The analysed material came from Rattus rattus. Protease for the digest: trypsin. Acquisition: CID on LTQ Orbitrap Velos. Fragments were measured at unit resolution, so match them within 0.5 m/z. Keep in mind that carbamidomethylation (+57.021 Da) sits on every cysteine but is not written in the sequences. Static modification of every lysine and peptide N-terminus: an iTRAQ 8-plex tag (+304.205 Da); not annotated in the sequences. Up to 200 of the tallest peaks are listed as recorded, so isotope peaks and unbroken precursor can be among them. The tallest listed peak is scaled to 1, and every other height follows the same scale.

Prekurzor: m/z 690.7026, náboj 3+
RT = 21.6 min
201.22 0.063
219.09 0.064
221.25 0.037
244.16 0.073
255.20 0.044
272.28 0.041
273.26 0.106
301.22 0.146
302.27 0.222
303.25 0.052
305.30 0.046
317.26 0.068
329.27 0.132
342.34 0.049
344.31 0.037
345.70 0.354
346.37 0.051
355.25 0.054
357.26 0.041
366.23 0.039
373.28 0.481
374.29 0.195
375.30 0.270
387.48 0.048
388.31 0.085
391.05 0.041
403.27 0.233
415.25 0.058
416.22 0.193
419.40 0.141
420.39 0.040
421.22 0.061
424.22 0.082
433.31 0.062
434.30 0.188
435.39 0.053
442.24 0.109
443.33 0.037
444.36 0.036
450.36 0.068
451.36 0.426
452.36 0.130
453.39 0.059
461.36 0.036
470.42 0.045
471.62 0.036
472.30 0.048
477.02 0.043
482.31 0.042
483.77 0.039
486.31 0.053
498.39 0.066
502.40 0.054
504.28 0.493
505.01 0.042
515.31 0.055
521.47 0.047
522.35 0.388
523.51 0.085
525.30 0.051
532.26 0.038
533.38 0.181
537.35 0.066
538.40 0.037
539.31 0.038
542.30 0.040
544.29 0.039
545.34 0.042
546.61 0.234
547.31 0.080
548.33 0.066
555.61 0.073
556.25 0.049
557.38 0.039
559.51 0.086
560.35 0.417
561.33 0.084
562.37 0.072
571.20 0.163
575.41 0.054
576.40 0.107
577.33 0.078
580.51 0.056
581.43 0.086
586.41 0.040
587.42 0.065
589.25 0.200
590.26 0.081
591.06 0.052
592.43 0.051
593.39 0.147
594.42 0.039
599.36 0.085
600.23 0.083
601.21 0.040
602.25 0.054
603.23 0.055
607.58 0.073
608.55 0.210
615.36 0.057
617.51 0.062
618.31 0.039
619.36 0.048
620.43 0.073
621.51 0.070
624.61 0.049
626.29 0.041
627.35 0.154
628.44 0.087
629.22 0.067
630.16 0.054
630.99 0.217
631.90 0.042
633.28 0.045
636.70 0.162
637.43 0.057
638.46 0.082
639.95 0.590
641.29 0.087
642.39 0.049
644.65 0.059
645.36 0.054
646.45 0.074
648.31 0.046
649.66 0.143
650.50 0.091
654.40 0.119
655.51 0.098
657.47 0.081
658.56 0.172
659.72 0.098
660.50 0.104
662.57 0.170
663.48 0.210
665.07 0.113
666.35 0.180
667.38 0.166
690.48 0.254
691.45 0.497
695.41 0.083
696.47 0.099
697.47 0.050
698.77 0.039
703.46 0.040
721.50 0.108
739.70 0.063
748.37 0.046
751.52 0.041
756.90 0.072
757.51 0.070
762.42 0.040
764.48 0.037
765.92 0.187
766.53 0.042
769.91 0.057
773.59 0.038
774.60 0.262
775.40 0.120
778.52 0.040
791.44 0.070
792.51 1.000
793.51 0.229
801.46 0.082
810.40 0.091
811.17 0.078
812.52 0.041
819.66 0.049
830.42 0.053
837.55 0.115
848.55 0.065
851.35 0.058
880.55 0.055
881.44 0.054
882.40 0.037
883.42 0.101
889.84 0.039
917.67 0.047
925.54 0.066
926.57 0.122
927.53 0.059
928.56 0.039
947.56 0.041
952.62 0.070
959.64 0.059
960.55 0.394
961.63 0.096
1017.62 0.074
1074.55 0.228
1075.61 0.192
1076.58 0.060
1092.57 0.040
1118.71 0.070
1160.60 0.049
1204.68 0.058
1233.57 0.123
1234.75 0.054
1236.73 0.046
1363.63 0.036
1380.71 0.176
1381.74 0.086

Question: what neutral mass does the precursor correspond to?
By the relation M = (m/z − 1.00728) × 3, M is 2069.086 Da.

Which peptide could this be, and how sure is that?
EVSTAPAGTDM[Oxidation]PAAK 0.99

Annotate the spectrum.
y4++ 345.70; y5++ 419.40; b1 434.30; b1 isotope 435.39; y1 451.36; y1 isotope 452.36; y2-H2O 504.28; y2 522.35; y2 isotope 523.51; b2 533.38; y3-NH3 576.40; a3 592.43; y3 593.39; y3 isotope 594.42; b10-H2O++ 608.55; b3 620.43; y10++ 639.95; b4-H2O 703.46; b4 721.50; b13-H2O++ 765.92; b5 792.51; b5 isotope 793.51; b14-H2O++ 801.46; y5 837.55; y6 952.62; b7 960.55; b7 isotope 961.63; b8 1017.62; b9 1118.71; b10 1233.57; b10 isotope 1234.75; b11 1380.71; b11 isotope 1381.74